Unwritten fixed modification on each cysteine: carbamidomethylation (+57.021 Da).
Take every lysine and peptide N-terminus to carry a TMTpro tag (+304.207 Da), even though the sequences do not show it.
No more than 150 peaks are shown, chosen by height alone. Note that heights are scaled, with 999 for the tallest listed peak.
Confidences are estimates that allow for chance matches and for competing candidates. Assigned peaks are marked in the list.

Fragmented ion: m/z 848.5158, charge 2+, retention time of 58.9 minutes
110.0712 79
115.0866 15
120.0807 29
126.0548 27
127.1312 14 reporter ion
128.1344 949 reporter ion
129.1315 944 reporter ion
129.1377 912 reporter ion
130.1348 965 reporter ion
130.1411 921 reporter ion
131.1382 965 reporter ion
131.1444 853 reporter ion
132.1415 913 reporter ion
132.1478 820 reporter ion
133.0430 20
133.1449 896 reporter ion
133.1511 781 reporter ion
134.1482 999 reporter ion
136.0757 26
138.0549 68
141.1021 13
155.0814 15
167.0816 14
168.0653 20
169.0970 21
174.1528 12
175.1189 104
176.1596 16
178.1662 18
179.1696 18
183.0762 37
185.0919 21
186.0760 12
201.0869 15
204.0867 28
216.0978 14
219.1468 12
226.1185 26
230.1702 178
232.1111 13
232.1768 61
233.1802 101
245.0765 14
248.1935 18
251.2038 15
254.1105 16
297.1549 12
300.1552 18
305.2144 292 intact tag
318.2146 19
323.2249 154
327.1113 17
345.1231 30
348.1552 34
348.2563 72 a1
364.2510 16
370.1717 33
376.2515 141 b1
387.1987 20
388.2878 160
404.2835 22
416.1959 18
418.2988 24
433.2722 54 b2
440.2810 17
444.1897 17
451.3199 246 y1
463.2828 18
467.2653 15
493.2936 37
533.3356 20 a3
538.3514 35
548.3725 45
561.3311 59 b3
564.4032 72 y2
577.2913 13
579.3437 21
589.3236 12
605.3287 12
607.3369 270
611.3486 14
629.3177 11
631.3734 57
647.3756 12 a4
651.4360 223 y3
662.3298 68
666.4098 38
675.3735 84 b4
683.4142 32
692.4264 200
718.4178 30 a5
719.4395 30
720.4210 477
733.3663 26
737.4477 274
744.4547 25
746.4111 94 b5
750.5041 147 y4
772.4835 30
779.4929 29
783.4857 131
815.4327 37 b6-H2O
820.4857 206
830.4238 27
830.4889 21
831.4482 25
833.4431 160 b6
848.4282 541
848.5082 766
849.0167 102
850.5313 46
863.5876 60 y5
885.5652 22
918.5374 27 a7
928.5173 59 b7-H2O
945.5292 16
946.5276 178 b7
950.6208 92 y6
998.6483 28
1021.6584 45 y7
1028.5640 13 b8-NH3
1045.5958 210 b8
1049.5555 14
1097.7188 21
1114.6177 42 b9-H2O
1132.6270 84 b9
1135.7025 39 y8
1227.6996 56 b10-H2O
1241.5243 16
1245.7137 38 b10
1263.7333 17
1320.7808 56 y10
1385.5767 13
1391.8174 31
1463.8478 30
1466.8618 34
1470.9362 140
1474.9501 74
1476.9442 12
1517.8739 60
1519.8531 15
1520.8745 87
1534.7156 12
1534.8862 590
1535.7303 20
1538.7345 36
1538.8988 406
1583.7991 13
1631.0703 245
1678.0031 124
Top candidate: AGQNASIVSLK
Chance of being right: 0.99
PTMs: only the fixed ones
Intensity explained: 65%
Bond coverage: 10 of 10
Source protein: RNA cytidine acetyltransferase (Nat10, A6HNS0)
Protein positions: 979-989
Residues whose order the peaks leave open: none

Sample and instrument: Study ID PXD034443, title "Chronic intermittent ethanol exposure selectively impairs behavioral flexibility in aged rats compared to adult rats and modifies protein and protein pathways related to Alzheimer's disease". The biological material was derived from Rattus norvegicus. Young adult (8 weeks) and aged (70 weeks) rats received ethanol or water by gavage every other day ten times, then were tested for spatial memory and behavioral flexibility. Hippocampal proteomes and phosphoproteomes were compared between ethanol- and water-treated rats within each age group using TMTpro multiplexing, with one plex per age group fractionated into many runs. Recorded for this sample: material: hippocampus; time: aged (70 weeks old at start); tmt mix: ethanol gavage and water gavage rats; fraction: 11. Protease: trypsin. Instrument = Q Exactive HF.